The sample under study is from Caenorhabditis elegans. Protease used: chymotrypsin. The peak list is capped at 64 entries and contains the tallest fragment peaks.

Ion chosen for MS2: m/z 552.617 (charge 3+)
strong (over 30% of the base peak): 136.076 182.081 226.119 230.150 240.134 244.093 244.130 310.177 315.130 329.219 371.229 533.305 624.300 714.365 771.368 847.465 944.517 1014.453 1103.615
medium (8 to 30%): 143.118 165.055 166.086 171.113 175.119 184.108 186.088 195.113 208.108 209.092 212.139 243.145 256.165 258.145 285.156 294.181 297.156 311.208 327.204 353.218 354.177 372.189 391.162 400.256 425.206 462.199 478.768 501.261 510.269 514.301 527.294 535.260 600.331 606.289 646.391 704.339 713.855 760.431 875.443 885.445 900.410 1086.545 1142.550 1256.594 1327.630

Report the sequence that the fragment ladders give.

For the precursor at m/z 552.617 in charge state 3+, the neutral mass is 1654.829 Da.

y series, C-terminal residue first, counted from water plus a proton (19.018):
y1 182.081: +163.063 = Y
y2 310.177: +128.096 = K
y3 425.206: +115.029 = D
y ion 624.300: +199.094 = a gap that could be A + Q
y ion 771.368: +147.068 = F
y ion 900.410: +129.042 = E
y ion 1014.453: +114.043 = N
y ion 1142.550: +128.097 = K
y ion 1256.594: +114.044 = N
y ion 1327.630: +71.036 = A
Delta mass, final y ion to intact peptide (MH+): 328.21 = a gap that this step does not resolve

Start at 1.007 (a proton) and follow the b series from the N-terminus:
b2 230.150: +229.143 = a gap that could be K + T
b3 329.219: +99.069 = V
b4 400.256: +71.037 = A
b5 514.301: +114.045 = N

Putting the steps together: {229.143}VANKNEF{199.094}DKY. This is not a full sequence.

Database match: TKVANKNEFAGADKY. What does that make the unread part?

229.143: TK, 229.143 by calculation
199.094: AGA, 199.096 by calculation
Peptide mass: 1654.831 Da (calculated).

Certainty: 99%
Ion assignments: b2+ (230.150) | y9+ (1014.453) | y6+ (624.300) | y2+ (310.177) | y7+ (771.368) | b3+ (329.219) | Y immonium (136.076) | y1+ (182.081) | internal-AGAD (315.130) | internal-GAD (244.093) | b2-H2O+ (212.139) | y3+ (425.206) | y10+ (1142.550) | b3-H2O+ (311.208) | y8+ (900.410) | internal-NEF (391.162) | internal-NEFA (462.199) | internal-KNE-H2O (354.177) | y11+ (1256.594) | y13++ (713.855) | internal-KNE (372.189) | b5+ (514.301) | y12+ (1327.630) | internal-VAN (285.156) | y6-H2O+ (606.289) | b4+ (400.256)